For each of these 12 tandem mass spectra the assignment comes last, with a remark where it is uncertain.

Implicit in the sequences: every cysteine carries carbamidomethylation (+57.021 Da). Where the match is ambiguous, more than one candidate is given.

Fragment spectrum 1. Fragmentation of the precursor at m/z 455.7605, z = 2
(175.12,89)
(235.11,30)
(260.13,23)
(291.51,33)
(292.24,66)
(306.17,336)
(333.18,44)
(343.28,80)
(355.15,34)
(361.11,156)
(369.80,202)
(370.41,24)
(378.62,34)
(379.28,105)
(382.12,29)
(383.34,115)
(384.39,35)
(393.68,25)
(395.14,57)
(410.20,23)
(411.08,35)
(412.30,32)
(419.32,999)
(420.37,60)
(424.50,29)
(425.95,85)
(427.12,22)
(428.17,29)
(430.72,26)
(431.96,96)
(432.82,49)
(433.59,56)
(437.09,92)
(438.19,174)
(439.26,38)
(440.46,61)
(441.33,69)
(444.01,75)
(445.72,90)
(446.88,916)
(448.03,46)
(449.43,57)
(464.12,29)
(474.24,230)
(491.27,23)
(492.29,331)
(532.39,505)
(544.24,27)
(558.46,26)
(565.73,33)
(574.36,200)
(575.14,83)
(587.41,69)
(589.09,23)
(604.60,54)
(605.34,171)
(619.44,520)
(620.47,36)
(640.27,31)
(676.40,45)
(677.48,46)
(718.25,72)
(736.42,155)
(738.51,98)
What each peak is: 175.12 is y1 | 419.32 is y3 | 532.39 is y4 | 379.28 is b3 | 492.29 is b4 | 736.42 is b6 | 361.11 is b3-H2O | 474.24 is b4-H2O | 446.88 is prec-H2O^2+ | 420.37 is y3 iso1
Candidates, best first: {"YSKLPFR": "80%"}

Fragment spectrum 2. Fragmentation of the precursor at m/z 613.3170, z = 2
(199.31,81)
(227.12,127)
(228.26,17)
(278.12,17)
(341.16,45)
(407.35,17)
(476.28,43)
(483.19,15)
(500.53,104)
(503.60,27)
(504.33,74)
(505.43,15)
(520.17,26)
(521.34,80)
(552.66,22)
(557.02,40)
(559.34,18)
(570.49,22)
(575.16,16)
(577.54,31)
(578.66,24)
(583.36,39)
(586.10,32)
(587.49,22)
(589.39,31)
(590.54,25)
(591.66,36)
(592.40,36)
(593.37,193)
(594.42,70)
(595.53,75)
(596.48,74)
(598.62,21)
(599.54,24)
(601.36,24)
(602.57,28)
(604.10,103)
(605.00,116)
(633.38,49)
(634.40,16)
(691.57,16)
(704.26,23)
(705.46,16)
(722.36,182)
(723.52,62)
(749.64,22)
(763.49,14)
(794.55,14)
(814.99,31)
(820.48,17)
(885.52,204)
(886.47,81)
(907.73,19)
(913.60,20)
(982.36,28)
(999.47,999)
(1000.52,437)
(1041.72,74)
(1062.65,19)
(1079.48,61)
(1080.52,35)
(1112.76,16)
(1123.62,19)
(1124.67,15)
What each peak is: 593.37 is y4 | 722.36 is y5 | 885.52 is y6 | 999.47 is y7 | 500.53 is y7^2+ | 227.12 is b2 | 341.16 is b3 | 504.33 is b4 | 633.38 is b5 | 1079.48 is b8 | 704.26 is y5-H2O | 982.36 is y7-NH3 | 199.31 is a2 | 476.28 is a4 | 604.10 is prec-H2O^2+ | 505.43 is b4 iso1 | 594.42 is y4 iso1 | 634.40 is b5 iso1 | 723.52 is y5 iso1 | 886.47 is y6 iso1 | 1000.52 is y7 iso1 | 1080.52 is b8 iso1
Candidates, best first: {"IINYEPYWK": "99%"}
Modifications: none
Mass error: +1.3 ppm
Share of listed intensity explained: 71%
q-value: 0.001

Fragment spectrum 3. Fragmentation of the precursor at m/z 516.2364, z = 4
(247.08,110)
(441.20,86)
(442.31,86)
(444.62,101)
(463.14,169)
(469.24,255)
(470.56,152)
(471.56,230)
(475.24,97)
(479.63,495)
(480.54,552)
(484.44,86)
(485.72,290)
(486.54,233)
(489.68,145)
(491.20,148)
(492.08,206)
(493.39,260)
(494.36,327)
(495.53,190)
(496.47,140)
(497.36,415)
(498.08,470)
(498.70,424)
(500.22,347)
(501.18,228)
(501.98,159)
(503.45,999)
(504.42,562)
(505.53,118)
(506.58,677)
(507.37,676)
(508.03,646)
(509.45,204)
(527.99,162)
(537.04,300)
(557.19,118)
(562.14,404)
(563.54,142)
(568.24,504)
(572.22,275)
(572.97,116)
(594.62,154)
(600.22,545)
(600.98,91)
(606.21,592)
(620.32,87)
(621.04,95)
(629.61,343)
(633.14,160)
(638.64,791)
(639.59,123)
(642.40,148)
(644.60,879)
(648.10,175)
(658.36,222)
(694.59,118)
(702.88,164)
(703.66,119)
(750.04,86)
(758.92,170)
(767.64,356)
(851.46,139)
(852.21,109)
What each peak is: 606.21 is y5 | 537.04 is y9^2+ | 572.22 is y10^2+ | 629.61 is y11^2+ | 702.88 is y12^2+ | 767.64 is y13^2+ | 851.46 is y15^2+ | 568.24 is y15^3+ | 644.60 is y17^3+ | 247.08 is b2 | 658.36 is b6
Candidates, best first: {"MDNPAEFNAIEHSAHNHK": "99%"}
Modifications: none
Mass error: +2.0 ppm
Share of listed intensity explained: 22%
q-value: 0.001

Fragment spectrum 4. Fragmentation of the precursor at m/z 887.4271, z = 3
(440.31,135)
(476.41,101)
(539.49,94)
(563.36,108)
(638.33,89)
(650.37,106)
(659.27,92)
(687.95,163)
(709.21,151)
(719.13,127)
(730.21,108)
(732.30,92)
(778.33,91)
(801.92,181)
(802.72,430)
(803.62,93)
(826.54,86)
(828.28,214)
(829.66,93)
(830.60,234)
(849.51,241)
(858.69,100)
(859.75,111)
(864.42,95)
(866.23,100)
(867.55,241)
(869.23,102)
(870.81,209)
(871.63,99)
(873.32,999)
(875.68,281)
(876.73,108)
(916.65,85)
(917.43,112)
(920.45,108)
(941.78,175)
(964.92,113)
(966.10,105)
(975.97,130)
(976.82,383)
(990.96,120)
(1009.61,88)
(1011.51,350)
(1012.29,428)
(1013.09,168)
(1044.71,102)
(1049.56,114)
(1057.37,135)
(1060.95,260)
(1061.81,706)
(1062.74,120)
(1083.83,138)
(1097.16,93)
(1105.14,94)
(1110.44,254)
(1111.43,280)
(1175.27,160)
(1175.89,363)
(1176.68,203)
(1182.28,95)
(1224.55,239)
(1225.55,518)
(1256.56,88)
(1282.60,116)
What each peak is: 476.41 is y9^2+ | 778.33 is y15^2+ | 870.81 is y17^2+ | 964.92 is y19^2+ | 732.30 is b6 | 920.45 is b8
Candidates, best first: {"LRIFDSSTANNTTSNSASSSRSNSR": "60%"}

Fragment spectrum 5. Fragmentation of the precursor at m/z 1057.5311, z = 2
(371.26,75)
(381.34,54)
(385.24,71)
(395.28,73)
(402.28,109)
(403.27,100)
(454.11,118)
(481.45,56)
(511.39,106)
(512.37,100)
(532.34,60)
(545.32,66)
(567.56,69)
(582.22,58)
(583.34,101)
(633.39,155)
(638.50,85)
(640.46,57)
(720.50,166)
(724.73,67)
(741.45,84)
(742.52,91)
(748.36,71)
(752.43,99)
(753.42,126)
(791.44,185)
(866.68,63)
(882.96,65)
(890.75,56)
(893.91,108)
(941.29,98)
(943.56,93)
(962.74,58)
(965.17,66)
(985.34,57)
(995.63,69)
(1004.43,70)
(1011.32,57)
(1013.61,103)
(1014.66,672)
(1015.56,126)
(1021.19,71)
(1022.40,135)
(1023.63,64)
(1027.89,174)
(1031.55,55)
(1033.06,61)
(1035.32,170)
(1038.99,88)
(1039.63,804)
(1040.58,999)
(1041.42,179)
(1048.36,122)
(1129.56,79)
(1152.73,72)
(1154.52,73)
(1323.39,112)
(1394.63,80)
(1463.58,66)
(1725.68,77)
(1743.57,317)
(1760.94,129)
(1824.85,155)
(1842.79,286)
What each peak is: 371.26 is y3 | 633.39 is y5 | 720.50 is y6 | 791.44 is y7 | 1154.52 is y10 | 1323.39 is b12 | 1394.63 is b13 | 1743.57 is b16 | 1842.79 is b17 | 511.39 is b5-NH3 | 943.56 is b9-NH3 | 1463.58 is b14-H2O | 1725.68 is b16-H2O | 1824.85 is b17-H2O | 1048.36 is prec-H2O^2+
Candidates, best first: {"IAQSQTMAETYVASYVVPR": "90%"}
Modifications: none
Mass error: -1.8 ppm
Share of listed intensity explained: 24%
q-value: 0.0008

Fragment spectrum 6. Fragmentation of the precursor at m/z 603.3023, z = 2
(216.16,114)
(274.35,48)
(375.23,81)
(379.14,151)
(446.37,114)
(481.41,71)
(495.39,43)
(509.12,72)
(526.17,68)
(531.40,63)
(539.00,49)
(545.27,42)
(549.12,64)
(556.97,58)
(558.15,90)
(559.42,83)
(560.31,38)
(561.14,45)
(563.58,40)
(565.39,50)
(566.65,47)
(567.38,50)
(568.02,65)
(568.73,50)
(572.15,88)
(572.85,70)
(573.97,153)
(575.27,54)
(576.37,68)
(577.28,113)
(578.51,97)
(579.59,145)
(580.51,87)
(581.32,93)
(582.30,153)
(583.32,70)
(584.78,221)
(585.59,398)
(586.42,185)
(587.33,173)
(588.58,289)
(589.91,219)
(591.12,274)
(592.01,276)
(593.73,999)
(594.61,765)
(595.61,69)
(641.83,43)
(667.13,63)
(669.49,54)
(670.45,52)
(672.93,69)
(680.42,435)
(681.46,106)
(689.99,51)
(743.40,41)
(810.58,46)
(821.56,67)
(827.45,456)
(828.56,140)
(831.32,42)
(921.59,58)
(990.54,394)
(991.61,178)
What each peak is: 274.35 is y2 | 375.23 is y3 | 446.37 is y4 | 680.42 is y6 | 827.45 is y7 | 990.54 is y8 | 216.16 is b2 | 379.14 is b3 | 526.17 is b4 | 831.32 is b7 | 576.37 is y5-NH3 | 743.40 is b6-NH3 | 681.46 is y6 iso1 | 828.56 is y7 iso1 | 991.61 is y8 iso1
Candidates, best first: {"TNYFSFATVR": "99%"}
Modifications: none
Mass error: +2.0 ppm
Share of listed intensity explained: 27%
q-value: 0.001

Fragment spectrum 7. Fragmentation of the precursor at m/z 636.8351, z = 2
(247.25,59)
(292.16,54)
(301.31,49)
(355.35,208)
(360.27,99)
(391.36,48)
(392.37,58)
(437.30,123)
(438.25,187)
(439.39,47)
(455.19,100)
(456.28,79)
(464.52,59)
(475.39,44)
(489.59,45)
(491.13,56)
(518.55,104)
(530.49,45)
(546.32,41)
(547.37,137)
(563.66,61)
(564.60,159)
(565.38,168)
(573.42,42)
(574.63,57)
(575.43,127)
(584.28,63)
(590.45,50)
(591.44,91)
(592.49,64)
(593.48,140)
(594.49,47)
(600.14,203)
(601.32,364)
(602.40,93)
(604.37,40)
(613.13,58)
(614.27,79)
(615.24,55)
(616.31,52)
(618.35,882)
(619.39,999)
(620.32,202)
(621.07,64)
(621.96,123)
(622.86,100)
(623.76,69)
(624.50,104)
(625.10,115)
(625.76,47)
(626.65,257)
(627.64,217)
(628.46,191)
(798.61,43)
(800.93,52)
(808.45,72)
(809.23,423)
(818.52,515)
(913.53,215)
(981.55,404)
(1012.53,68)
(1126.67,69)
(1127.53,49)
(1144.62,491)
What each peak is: 360.27 is y3 | 475.39 is y4 | 818.52 is y7 | 981.55 is y8 | 1144.62 is y9 | 292.16 is b2 | 455.19 is b3 | 798.61 is b6 | 913.53 is b7 | 1012.53 is b8 | 604.37 is y5-H2O | 437.30 is b3-H2O | 438.25 is b3-NH3 | 439.39 is b3-NH3 iso1
Candidates, best first: {"KYYPVFDVNK": "99%"}
Modifications: none
Mass error: +0.5 ppm
Share of listed intensity explained: 26%
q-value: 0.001

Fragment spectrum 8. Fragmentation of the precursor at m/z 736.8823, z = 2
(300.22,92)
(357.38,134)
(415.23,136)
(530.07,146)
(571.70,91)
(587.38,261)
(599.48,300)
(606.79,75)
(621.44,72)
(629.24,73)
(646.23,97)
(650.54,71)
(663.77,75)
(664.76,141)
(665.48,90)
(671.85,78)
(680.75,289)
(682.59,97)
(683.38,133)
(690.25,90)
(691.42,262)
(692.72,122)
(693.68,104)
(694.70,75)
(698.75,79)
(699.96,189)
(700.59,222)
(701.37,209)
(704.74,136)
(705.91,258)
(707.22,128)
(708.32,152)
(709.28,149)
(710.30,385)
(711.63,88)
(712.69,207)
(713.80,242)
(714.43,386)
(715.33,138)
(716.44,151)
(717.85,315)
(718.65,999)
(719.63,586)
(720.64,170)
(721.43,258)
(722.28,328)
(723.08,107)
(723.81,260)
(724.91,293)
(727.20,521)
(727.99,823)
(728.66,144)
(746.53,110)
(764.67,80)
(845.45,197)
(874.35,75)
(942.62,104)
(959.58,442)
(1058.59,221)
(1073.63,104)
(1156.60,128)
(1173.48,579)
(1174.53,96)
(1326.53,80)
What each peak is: 357.38 is y3 | 599.48 is y5 | 714.43 is y6 | 845.45 is y7 | 959.58 is y8 | 1058.59 is y9 | 530.07 is y9^2+ | 1173.48 is y10 | 587.38 is y10^2+ | 300.22 is b2 | 415.23 is b3 | 874.35 is b7 | 1326.53 is b11 | 663.77 is b11^2+ | 1156.60 is y10-NH3 | 727.99 is prec-H2O^2+ | 715.33 is y6 iso1 | 1174.53 is y10 iso1
Candidates, best first: {"IWDVNMDNKPLK": "99%"}
Modifications: none
Mass error: +0.5 ppm
Share of listed intensity explained: 33%
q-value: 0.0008

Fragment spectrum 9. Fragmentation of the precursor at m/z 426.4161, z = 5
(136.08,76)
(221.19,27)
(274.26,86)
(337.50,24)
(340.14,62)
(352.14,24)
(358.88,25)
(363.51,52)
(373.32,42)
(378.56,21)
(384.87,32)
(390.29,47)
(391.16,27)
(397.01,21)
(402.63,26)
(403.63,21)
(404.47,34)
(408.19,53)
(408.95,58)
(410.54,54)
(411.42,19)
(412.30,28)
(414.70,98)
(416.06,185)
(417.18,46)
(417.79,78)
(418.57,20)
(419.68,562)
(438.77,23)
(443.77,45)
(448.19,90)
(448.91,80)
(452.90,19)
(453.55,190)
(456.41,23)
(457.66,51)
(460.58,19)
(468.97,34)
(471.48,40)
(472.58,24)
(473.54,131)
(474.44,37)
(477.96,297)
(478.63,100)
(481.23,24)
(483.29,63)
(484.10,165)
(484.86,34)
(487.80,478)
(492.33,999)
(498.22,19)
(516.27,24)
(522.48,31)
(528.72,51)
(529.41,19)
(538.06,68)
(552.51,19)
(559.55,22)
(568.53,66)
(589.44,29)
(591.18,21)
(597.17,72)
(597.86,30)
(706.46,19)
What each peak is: 274.26 is y2 | 416.06 is b7^2+
Candidates, best first: {"TETKEQNEPKPVTGGEEVR": "90%"}
Modifications: none
Mass error: -0.1 ppm
Share of listed intensity explained: 5%
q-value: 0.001

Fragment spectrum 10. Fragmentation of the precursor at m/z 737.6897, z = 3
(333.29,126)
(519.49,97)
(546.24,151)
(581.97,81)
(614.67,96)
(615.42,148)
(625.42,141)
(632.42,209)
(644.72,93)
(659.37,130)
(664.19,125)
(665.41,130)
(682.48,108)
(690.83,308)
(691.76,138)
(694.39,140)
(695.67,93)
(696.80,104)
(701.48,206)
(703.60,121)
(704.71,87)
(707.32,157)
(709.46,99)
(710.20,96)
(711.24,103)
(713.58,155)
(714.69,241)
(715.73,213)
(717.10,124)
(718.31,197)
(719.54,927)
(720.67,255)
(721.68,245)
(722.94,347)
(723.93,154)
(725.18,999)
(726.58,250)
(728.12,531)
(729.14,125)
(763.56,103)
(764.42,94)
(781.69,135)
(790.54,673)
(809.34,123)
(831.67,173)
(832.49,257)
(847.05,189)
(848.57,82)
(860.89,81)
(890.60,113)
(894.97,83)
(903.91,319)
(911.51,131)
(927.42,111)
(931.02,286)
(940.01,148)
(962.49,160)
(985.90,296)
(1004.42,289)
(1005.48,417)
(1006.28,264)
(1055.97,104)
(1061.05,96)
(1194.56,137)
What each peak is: 333.29 is y3 | 832.49 is y8 | 546.24 is y10^2+ | 581.97 is y11^2+ | 625.42 is y12^2+ | 790.54 is y15^2+ | 903.91 is y17^2+ | 632.42 is b6 | 703.60 is b7 | 831.67 is b8 | 962.49 is b9 | 890.60 is b17^2+ | 940.01 is b18^2+ | 615.42 is b6-NH3 | 519.49 is y5 or b5 | 847.05 is y16^2+ or b16^2+
Candidates, best first: {"GSFINIAQMSACVGQQSVEGK": "99%"}
Modifications: only the fixed ones
Mass error: +0.6 ppm
Share of listed intensity explained: 24%
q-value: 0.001

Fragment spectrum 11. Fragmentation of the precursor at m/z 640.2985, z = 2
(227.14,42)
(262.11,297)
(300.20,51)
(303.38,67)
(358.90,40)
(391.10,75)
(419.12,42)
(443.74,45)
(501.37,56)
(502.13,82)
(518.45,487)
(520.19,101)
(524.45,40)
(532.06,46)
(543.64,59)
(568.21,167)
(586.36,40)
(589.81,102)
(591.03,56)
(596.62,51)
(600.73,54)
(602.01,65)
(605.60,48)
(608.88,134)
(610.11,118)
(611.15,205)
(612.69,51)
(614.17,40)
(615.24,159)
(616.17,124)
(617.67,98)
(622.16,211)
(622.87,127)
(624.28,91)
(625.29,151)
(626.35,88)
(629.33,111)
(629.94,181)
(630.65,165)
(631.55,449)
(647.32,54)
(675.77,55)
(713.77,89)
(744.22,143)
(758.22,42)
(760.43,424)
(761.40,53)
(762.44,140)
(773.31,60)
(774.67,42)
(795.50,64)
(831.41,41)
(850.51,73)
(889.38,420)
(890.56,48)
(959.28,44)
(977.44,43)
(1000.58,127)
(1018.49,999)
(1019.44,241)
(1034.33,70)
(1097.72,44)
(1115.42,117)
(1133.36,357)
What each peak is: 303.38 is y3 | 518.45 is y5 | 647.32 is y6 | 760.43 is y7 | 889.38 is y8 | 1018.49 is y9 | 589.81 is y10^2+ | 262.11 is b2 | 391.10 is b3 | 520.19 is b4 | 762.44 is b6 | 977.44 is b8 | 1034.33 is b9 | 1133.36 is b10 | 629.33 is y6-H2O | 1000.58 is y9-H2O | 502.13 is b4-H2O | 615.24 is b5-H2O | 744.22 is b6-H2O | 831.41 is b7-H2O | 959.28 is b8-H2O | 1115.42 is b10-H2O | 631.55 is prec-H2O^2+ | 761.40 is y7 iso1 | 890.56 is y8 iso1 | 1019.44 is y9 iso1
Candidates, best first: {"TCEELESQGVK": "99%"}
Modifications: only the fixed ones
Mass error: +4.9 ppm
Share of listed intensity explained: 62%
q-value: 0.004

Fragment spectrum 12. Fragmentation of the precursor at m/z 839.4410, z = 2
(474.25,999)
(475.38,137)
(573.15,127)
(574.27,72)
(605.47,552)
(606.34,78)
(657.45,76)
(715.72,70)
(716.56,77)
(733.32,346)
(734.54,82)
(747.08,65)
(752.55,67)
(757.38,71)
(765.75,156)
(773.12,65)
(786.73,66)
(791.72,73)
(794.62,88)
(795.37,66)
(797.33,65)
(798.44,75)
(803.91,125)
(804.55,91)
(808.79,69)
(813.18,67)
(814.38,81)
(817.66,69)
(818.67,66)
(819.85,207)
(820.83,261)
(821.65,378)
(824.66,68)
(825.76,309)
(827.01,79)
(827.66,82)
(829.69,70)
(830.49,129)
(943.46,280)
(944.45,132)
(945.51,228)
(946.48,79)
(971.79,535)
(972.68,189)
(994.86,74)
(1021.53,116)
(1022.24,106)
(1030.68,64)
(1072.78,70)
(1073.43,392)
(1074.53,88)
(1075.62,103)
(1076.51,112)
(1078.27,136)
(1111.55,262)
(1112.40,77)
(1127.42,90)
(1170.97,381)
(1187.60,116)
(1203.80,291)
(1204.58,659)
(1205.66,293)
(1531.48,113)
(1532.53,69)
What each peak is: nothing assigned
Candidates, best first: none found

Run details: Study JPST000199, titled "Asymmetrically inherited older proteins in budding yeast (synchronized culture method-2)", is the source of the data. Biological source: Saccharomyces cerevisiae. Protease: trypsin. MS/MS acquired on LTQ Orbitrap. Fragment tolerance: 0.5 m/z.